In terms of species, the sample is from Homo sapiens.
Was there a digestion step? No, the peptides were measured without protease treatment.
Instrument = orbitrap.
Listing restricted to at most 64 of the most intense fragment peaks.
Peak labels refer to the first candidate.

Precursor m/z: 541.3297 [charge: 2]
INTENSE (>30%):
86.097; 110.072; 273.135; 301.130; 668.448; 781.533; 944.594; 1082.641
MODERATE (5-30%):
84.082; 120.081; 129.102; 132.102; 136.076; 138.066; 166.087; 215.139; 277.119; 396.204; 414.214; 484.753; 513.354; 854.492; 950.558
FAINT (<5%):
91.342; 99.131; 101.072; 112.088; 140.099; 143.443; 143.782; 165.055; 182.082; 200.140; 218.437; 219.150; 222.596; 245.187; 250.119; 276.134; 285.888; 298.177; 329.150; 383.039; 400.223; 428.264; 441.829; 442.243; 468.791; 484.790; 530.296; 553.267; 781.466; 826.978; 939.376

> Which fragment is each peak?
132.10 is y1, 245.19 is y2, 668.45 is y6, 781.53 is y7, 944.59 is y8, 301.13 is b2, 414.21 is b3, 950.56 is b8, 396.20 is b3-18, 273.14 is a2, 86.10 is imm L/I, 110.07 is imm H, 112.09 is imm R-17, 136.08 is imm Y

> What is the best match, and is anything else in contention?
HYIPRAVLL
Est. probability: 0.99

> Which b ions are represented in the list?
b2, b3 and b8.